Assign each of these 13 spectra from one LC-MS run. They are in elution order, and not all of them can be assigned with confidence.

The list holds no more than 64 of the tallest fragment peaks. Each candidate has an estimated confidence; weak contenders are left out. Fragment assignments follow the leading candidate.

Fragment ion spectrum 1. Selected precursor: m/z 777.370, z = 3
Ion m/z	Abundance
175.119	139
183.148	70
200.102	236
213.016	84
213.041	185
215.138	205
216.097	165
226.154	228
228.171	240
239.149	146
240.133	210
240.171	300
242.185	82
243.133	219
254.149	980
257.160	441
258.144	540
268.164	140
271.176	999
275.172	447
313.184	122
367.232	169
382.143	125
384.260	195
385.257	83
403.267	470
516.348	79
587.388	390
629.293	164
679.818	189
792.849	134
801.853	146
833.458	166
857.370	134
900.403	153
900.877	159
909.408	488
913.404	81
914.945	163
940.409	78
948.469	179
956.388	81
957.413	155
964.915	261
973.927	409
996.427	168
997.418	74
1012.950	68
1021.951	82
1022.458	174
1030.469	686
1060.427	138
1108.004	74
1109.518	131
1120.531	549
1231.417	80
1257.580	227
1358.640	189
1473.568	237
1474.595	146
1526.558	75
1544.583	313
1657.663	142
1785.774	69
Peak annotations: y2 (275.17), y3 (403.27), y4 (516.35), y5 (587.39), y7 (833.46), y8 (948.47), y10 (1120.53), y11 (1257.58), y11++ (629.29), y12 (1358.64), y12++ (679.82), y14++ (801.85), y16++ (909.41), y17++ (973.93), y18++ (1030.47), b2 (271.18), b3 (384.26), b4++ (257.16), y2-NH3 (258.14), y3-H2O (385.26), y14-H2O++ (792.85), y15-NH3++ (857.37), y16-H2O++ (900.40), y16-NH3++ (900.88), y17-H2O++ (964.92), y18-NH3++ (1021.95), b2-NH3 (254.15), b3-NH3 (367.23), int. LE-CO (215.14), int. SQ (216.10), int. LK (242.19), int. LE (243.13), y18-NH3++ isotope (1022.46)
Likeliest peptide: VK[Carbamyl]LESQEDTHGDDMDALKQK (90%)
Modifications: carbamylation on K2 | Explained intensity: 69% | From protein: Superoxide dismutase copper/zinc binding domain-containing protein (DPMN_117744, A0A9D4JL19) | Observed mass: 2329.088 Da | Stretches of unproven order: V1-K2, S5-Q6, E7-D8, G11-D12, M14-D15, Q19-K20

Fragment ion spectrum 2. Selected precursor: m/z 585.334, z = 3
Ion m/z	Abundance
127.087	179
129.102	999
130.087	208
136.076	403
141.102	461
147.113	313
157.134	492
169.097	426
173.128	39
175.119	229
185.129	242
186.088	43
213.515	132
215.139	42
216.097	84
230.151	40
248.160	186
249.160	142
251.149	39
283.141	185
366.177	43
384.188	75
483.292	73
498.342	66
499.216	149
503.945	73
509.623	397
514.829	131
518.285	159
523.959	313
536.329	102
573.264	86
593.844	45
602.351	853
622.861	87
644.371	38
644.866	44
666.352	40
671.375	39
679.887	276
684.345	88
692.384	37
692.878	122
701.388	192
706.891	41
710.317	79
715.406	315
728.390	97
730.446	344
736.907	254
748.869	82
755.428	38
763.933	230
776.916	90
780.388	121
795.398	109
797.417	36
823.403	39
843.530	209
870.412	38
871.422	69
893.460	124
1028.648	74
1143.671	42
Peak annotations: y1 (147.11), y2 (248.16), y6 (602.35), y7 (730.45), y8 (843.53), y10 (1028.65), y10++ (514.83), y11 (1143.67), y12++ (622.86), y13++ (679.89), y14++ (715.41), y15++ (763.93), y15+++ (509.62), y1-NH3 (130.09), y2-H2O (230.15), y13-NH3++ (671.38), y14-NH3++ (706.89), a1 (129.10), int. AP-CO (141.10), int. AP (169.10), int. AN (186.09), int. LT (215.14), int. NT (216.10), int. PAN (283.14), int. PANT (384.19), int. PANTD (499.22)
Likeliest peptide: [Carbamyl]-LAPANTDGKIKPGSLTK (55%) / LAPANTDGK[Carbamyl]IKPGSLTK (15%) / something else (30%)
Observed mass: 1752.980 Da

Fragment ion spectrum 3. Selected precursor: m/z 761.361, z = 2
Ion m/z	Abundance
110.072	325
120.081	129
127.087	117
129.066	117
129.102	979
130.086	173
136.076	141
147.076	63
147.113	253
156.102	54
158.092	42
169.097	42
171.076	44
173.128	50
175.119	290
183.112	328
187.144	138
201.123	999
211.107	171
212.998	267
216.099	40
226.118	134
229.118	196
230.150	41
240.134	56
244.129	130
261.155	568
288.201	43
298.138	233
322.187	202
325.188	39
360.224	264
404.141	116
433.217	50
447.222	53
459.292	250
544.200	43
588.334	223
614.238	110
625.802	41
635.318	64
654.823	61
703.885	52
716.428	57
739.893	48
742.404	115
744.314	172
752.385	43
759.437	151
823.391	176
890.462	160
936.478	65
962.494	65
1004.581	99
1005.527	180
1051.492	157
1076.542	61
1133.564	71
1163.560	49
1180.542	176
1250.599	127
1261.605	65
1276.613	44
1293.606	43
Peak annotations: nothing assigned
Likeliest peptide: unknown
Observed mass: 1520.707 Da

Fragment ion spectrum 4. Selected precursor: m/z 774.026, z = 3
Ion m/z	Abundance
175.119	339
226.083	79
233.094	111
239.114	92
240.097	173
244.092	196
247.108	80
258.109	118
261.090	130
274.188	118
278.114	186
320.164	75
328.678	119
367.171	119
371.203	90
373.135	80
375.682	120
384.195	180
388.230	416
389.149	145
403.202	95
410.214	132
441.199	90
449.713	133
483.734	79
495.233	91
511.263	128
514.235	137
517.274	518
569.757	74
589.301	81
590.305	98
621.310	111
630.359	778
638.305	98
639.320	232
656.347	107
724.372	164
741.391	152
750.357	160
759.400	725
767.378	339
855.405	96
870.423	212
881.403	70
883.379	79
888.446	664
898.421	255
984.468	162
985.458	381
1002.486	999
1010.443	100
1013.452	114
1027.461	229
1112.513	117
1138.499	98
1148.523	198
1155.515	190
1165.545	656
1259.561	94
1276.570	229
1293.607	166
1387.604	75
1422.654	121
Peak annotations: y1 (175.12), y2 (274.19), y3 (388.23), y4 (517.27), y5 (630.36), y6 (759.40), y7 (888.45), y8 (1002.49), y9 (1165.55), y10 (1293.61), y11 (1422.65), b3 (410.21), b4 (511.26), b5 (639.32), b5++ (320.16), b6 (767.38), b6++ (384.20), b7 (898.42), b7++ (449.71), b8 (1027.46), b8++ (514.24), b9 (1155.52), y3-NH3 (371.20), y6-H2O (741.39), y7-H2O (870.42), y8-H2O (984.47), y8-NH3 (985.46), y9-NH3 (1148.52), y10-NH3 (1276.57), y10-H2O++ (638.31), b5-H2O (621.31), b6-NH3 (750.36), b6-NH3++ (375.68), b7-NH3 (881.40), b7-NH3++ (441.20), b8-NH3 (1010.44), b9-NH3 (1138.50), b9-NH3++ (569.76), int. NE-H2O (226.08), int. ME-CO (233.09), int. HT (239.11), int. EQ-H2O (240.10), int. NE (244.09), int. EQ (258.11), int. ME (261.09), int. YN (278.11), int. HTQ (367.17), int. NEE (373.14), int. QME (389.15), int. HTQQ (495.23)
Likeliest peptide: TK[Carbamyl]HTQQMEQYNEELENVR (85%) / something else (15%)
Modifications: carbamylation on K2 | Explained intensity: 89% | Observed mass: 2319.056 Da | Stretches of unproven order: T1-H3

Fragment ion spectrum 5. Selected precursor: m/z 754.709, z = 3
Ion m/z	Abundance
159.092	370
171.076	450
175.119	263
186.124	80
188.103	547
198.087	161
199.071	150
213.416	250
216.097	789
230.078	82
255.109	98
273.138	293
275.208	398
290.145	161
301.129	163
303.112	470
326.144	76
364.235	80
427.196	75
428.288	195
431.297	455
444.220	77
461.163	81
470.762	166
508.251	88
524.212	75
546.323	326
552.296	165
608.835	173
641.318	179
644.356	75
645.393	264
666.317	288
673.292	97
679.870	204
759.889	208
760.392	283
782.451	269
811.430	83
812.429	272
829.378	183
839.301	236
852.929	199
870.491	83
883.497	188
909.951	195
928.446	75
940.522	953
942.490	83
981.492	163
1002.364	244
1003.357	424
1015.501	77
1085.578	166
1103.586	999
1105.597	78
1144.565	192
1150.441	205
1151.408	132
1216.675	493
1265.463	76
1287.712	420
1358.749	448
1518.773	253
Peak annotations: y2 (275.21), y4 (431.30), y5 (546.32), y6 (645.39), y7 (782.45), y8 (883.50), y9 (940.52), y9++ (470.76), y10 (1103.59), y10++ (552.30), y11 (1216.68), y11++ (608.84), y12 (1287.71), y12++ (644.36), y13 (1358.75), y13++ (679.87), y14 (1518.77), y14++ (759.89), y15++ (852.93), y16++ (909.95), b2 (216.10), b4 (444.22), y10-H2O (1085.58), y18-NH3++ (1015.50), b2-H2O (198.09), b2-NH3 (199.07), b3-H2O (255.11), b4-NH3 (427.20), a2 (188.10), int. NW (301.13), int. C[Carbamidomethyl]AA (303.11), int. NWC[Carbamidomethyl] (461.16), imm. W (159.09), y14++ isotope (760.39)
Likeliest peptide: NTGK[Carbamyl]NWC[Carbamidomethyl]AALYGTHVDGVKK (90%)
Modifications: carbamylation on K4 and carbamidomethylation on C7 | Explained intensity: 67% | From protein: Uncharacterized protein (DPMN_101509, A0A9D4R964) | Observed mass: 2261.105 Da | Stretches of unproven order: N1-T2, G3-K4, G17-V18

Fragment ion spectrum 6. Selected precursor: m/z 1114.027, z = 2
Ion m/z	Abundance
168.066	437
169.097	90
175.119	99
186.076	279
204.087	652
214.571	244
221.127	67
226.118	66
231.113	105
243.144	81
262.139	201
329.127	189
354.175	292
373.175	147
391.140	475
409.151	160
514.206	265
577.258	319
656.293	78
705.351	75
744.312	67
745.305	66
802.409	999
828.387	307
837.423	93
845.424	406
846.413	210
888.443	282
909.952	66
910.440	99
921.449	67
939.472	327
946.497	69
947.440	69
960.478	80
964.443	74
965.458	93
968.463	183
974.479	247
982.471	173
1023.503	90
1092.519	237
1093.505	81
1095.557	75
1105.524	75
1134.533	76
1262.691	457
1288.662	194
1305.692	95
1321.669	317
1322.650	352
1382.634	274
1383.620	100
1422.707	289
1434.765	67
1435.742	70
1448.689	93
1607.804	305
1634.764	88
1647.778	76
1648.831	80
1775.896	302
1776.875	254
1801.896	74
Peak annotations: nothing assigned
Likeliest peptide: no peptide assigned
Observed mass: 2226.039 Da

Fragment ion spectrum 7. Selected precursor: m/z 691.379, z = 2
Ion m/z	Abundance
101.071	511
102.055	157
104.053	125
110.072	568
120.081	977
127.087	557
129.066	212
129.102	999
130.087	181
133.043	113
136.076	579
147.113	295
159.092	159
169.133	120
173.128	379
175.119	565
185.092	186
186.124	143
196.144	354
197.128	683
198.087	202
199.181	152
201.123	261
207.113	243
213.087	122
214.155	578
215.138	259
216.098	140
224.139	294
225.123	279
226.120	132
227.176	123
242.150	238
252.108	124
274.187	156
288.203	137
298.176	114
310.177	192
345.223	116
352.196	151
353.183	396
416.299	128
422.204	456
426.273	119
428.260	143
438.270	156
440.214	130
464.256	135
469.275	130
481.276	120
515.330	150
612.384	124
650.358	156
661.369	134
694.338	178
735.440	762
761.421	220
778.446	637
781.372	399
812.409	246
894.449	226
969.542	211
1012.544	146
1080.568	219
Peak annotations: y1 (147.11), y2 (310.18), y3 (481.28), y6 (778.45), y8 (1012.54), b2 (242.15), y1-H2O (129.10), y1-NH3 (130.09), y6-NH3 (761.42), b2-H2O (224.14), b2-NH3 (225.12), b3-H2O (352.20), b3-NH3 (353.18), b4-NH3 (440.21), a1 (101.07), a2 (214.16), int. PSL (298.18), int. PSLK[Carbamyl] (469.28), imm. F (120.08), imm. Y (136.08)
Likeliest peptide: QLQSFPSLK[Carbamyl]YK (85%) / something else (15%)
Modifications: carbamylation on K9 | Explained intensity: 41% | From protein: Uncharacterized protein (DPMN_001921, A0A9D4RQR9) | Observed mass: 1380.743 Da | Stretches of unproven order: Q1-L2, S4-F5, P6-L8

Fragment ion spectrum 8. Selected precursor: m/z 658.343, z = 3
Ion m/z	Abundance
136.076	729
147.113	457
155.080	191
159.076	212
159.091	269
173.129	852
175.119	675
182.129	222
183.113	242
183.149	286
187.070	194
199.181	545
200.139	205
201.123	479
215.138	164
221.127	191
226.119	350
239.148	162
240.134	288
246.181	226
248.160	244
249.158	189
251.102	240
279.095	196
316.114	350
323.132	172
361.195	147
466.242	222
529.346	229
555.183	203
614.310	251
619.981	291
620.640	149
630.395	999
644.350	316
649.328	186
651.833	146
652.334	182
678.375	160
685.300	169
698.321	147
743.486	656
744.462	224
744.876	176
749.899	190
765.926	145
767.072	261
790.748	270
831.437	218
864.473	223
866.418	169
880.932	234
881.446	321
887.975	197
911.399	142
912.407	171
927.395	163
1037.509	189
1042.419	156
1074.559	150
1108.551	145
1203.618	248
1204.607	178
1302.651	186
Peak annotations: y1 (147.11), y2 (246.18), y9 (1074.56), y10 (1203.62), y11 (1302.65), y11++ (651.83), y12++ (744.88), y15++ (880.93), a2 (183.15), imm. W (159.09), y11++ isotope (652.33)
Likeliest peptide: LPGTNWVESTRPWSNVK via the M+2 peak (90%)
Modifications: none | Explained intensity: 15% | From protein: C2 domain-containing protein (DPMN_167855, A0A9D4EZK8) | Observed mass: 1972.007 Da (M+2 peak) | Stretches of unproven order: L1-P2, G3-N5, S9-N15

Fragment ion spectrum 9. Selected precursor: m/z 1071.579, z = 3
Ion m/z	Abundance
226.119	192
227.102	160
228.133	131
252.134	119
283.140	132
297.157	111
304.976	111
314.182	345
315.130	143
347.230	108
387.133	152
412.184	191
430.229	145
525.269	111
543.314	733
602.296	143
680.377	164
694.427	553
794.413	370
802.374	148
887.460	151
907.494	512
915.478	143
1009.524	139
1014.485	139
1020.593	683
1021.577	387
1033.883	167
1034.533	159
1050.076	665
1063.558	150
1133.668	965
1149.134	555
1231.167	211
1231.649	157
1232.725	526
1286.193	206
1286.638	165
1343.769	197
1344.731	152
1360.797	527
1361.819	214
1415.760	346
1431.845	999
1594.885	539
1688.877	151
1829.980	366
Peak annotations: y3 (347.23), y6 (694.43), y12 (1415.76), y14++ (794.41), y15 (1688.88), y21++ (1149.13), b5 (525.27), y23-NH3++ (1286.19)
Likeliest peptide: LPQGEVQYPATLLLTGDHDDRVVPLHSLK via the M+1 peak (85%) / LPQGEVQ[Deamidated]YPATLLLTGDHDDRVVPLHSLK (5%)
Modifications: none | Explained intensity: 17% | From protein: Prolyl endopeptidase (DPMN_021458, A0A9D4S9Z4) | Observed mass: 3211.715 Da (M+1 peak) | Stretches of unproven order: L1-E5, V6-Y8, P9-L14, G16-D17, H18-V23, P24-H26, S27-K29

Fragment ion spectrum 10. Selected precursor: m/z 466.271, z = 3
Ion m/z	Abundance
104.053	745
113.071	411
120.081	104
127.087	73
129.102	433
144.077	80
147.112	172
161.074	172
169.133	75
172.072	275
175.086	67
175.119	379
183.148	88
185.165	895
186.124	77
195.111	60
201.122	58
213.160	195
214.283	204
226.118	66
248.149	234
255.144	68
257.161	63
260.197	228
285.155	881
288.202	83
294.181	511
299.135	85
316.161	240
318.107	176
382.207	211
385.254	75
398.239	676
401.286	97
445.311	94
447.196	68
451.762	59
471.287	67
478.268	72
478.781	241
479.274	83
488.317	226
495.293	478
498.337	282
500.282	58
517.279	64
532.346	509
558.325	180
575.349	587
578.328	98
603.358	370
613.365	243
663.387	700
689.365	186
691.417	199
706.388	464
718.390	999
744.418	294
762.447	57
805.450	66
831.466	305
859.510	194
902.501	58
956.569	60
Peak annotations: y1 (147.11), y2 (260.20), y4 (488.32), y5 (575.35), y6 (706.39), y7 (805.45), y8 (902.50), y8++ (451.76), y9++ (500.28), y11++ (613.37), b2 (172.07), b3 (285.16), b4 (398.24), b5 (495.29), b7 (691.42), y1-H2O (129.10), y4-NH3 (471.29), y5-NH3 (558.33), y6-NH3 (689.37), b5-NH3 (478.27), a2 (144.08), a3 (257.16), int. PPV (294.18), int. SGK[Carbamyl] (316.16), imm. M (104.05)
Likeliest peptide: NGILPPVMSGK[Carbamyl]LK (90%)
Modifications: carbamylation on K11 | Explained intensity: 46% | From protein: GH16 domain-containing protein (DPMN_188878, A0A9D4DRI8) | Observed mass: 1395.791 Da | Stretches of unproven order: N1-G2, G10-K11

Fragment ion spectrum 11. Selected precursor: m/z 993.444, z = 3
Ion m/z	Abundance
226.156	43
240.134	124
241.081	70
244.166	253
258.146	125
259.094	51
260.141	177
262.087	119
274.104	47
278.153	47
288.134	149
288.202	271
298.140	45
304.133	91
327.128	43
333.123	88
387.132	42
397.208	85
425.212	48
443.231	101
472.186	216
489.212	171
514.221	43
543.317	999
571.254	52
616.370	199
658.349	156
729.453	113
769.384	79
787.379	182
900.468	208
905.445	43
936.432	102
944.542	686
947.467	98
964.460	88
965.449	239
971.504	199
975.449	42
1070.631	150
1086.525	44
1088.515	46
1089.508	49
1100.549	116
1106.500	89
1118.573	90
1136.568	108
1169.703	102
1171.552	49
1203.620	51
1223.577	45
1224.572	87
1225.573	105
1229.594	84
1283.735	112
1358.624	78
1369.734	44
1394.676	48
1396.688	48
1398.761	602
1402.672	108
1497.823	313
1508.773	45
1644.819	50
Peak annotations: y5 (543.32), y6 (658.35), y7 (787.38), y8 (900.47), y9 (971.50), y10 (1100.55), y11 (1229.59), y12 (1358.62), y17++ (936.43), b3 (274.10), y2-H2O (258.15), y7-H2O (769.38), int. PGLE (397.21)
Likeliest peptide: GESIDASAFGGNPSAEEEEEALEDPGLEK via the M+1 peak (90%)
Modifications: none | Explained intensity: 29% | From protein: TCTP domain-containing protein (DPMN_139283, A0A9D4G983) | Observed mass: 2977.310 Da (M+1 peak) | Stretches of unproven order: G1-S3, I4-N12, P13-E17, P25-K29

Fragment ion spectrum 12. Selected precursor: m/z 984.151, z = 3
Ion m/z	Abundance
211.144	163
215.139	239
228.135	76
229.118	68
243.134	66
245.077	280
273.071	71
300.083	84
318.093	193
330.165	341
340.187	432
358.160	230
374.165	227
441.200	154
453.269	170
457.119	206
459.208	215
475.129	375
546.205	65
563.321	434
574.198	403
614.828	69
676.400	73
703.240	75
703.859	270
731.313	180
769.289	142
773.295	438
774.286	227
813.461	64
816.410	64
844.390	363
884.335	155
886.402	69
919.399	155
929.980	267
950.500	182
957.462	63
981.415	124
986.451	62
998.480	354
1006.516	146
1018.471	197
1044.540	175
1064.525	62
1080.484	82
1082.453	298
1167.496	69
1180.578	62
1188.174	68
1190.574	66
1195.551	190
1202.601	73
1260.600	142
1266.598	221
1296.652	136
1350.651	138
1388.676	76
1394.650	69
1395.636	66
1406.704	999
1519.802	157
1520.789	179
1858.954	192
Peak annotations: y5 (563.32), y6 (676.40), y7 (813.46), y12 (1406.70), y12++ (703.86), y13 (1519.80), y16 (1858.95), y16++ (929.98), b2 (215.14), b3 (330.17), b4 (459.21), y12-H2O (1388.68), y14-NH3++ (816.41), y21-H2O++ (1180.58), b4-H2O (441.20), int. EPI (340.19), int. LDE (358.16), int. PIEI (453.27), int. PETEHH (731.31)
Likeliest peptide: TLDELGDSMEPIEIPETEHHLPFTAK via the M+1 peak (90%)
Modifications: none | Explained intensity: 39% | Observed mass: 2949.431 Da (M+1 peak) | Stretches of unproven order: T1-L2, L5-E10, P11-E13, P15-H19, P22-K26

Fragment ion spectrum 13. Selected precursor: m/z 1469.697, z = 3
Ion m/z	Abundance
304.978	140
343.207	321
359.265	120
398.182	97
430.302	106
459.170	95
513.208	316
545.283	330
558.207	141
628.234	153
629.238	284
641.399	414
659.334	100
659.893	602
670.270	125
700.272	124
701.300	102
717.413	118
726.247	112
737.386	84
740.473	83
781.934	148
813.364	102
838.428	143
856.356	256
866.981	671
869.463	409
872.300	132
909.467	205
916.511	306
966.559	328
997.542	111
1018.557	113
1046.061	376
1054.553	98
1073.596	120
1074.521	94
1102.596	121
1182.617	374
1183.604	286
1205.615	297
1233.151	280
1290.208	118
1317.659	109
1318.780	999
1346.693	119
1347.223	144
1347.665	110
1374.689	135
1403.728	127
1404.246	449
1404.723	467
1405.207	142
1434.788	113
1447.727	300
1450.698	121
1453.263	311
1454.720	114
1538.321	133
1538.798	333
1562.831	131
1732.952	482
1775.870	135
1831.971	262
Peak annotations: y3 (359.27), y4 (430.30), y6 (641.40), y7 (740.47), y9 (966.56), y12 (1318.78), y12++ (659.89), y13++ (717.41), y14 (1562.83), y14++ (781.93), y16 (1732.95), y16++ (866.98), y17++ (916.51), y19++ (1046.06), y20++ (1102.60), y21++ (1182.62), y22++ (1233.15), y24++ (1346.69), y25++ (1403.73), y26++ (1453.26), y28++ (1538.32), b4 (459.17), b6 (670.27), b7 (856.36), int. PNW (398.18), int. DPNW (513.21), int. PNWDD (628.23), int. PNWDD isotope (629.24)
Likeliest peptide: IDDDPNWDDEDGIVNNLTC[Carbamidomethyl]IC[Carbamidomethyl]VVGIEDPVRPEVPNAIVK via the M+2 peak (60%) / IDDDPN[Deamidated]WDDEDGIVNNLTC[Carbamidomethyl]IC[Carbamidomethyl]VVGIEDPVRPEVPNAIVK via the M+1 peak (20%) / IDDDPNWDDEDGIVN[Deamidated]NLTC[Carbamidomethyl]IC[Carbamidomethyl]VVGIEDPVRPEVPNAIVK via the M+1 peak (15%) / IDDDPNWDDEDGIVNN[Deamidated]LTC[Carbamidomethyl]IC[Carbamidomethyl]VVGIEDPVRPEVPNAIVK via the M+1 peak (5%)
From protein: Cation-transporting P-type ATPase N-terminal domain-containing protein (DPMN_121501, A0A9D4JTL6) | Observed mass: 4406.069 Da (M+2 peak)

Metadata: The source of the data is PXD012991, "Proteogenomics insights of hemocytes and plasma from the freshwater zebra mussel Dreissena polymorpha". The analysed material came from Dreissena polymorpha. Digestion was done with trypsin. The instrument used was Q Exactive.